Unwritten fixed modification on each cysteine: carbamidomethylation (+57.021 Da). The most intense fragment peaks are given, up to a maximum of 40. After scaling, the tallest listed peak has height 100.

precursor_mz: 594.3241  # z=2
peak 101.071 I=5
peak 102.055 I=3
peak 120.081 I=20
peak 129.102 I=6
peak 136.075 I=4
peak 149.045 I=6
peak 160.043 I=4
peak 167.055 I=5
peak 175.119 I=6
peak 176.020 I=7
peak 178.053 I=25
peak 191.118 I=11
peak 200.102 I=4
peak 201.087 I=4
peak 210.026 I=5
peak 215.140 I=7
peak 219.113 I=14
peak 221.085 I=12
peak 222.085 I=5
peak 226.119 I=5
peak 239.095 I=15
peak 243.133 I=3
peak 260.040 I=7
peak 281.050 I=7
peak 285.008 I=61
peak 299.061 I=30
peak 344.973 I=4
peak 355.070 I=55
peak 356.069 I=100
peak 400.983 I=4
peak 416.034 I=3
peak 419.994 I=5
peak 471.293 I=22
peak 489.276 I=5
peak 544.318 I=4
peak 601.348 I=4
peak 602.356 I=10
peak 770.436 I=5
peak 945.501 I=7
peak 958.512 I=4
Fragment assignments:
471.293,y4
120.081,immonium F
219.113,b2
191.118,a2
129.102,y1-H2O
770.436,y7
101.071,immonium Q
Match: FAAQALDPQVK, probability 90%
Modified residues: none; Theoretical neutral mass: 1186.6346 Da; Precursor mass error: -0.8 ppm; Bond coverage: 3 of 10; Residues the ladder does not order: F1-A2, A3-Q4, A5-D7, P8-K11

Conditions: Peptides were produced with trypsin as the protease. The spectra were recorded on Orbitrap Fusion. Note that fragments of known charge are reported as if singly charged.